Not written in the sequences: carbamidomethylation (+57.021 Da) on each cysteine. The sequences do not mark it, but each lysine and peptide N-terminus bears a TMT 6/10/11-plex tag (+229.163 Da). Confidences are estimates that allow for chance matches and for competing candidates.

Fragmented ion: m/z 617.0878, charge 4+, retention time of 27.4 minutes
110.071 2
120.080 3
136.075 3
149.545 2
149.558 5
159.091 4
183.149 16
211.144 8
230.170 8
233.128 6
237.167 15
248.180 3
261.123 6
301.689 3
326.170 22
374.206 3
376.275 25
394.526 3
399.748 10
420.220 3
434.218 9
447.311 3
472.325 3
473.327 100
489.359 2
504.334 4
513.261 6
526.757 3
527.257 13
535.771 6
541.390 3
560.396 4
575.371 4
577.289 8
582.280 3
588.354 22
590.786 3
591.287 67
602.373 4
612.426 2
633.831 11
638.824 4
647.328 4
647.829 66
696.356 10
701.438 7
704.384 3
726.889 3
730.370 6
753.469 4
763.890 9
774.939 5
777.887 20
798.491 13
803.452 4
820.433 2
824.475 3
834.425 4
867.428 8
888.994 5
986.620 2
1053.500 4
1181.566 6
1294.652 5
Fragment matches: 376.275: y1 +K | 473.327: y2 +P | 237.167: y2²⁺ | 588.354: y3 +D | 701.438: y4 +L | 798.491: y5 +P | 399.748: y5²⁺ | 730.370: b4 | 867.428: b5 +H | 434.218: b5²⁺ | 1053.500: b6 +W | 527.257: b6²⁺ | 1181.566: b7 +Q | 591.287: b7²⁺ | 394.526: b7³⁺ | 1294.652: b8 +I | 647.829: b8²⁺ | 696.356: b9²⁺ +P | 777.887: b10²⁺ +Y | 834.425: b11²⁺ +L | 582.280: b7-H2O²⁺ | 638.824: b8-H2O²⁺ | 183.149: int. IP-CO | 211.144: int. IP | 233.128: int. PY-CO | 261.123: int. PY | 326.170: int. PLD | 374.206: int. IPY | 110.071: H immonium | 136.075: Y immonium | 159.091: W immonium | 230.170: tag ion
Leading candidate: AYHEHWQIPYLPLDPK
How sure: 99%
Formula: C113[13C]8H175N25[15N]2O28 | Mass error: -3.6 ppm | Explained intensity: 79% | Bonds covered: 12 of 15 | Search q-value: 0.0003 | Source protein: 2-isopropylmalate synthase (CTHT_0012270, G0S142) | Protein positions: 361-376 | Species: Chaetomium thermophilum
Likely interfering peptide: IVVAFAGVPHEQAVELAQK [z=4] - 504.334: y2 | 541.390: b3 | 575.371: y3 | 612.426: b4 | 986.620: b8

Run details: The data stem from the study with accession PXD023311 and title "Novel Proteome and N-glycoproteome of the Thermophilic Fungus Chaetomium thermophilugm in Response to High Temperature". This sample is of Thermochaetoides thermophila origin. Sample conditions: strain: CGMCC 3.17990; material: mycelium; medium: CCM medium; time: 3 days growth; temperature: 30, 50 and 55 °C mixed in one TMT set; fraction: 12. Protein digestion was performed with trypsin. The instrument in this experiment was Q Exactive Plus; ions were fragmented by HCD.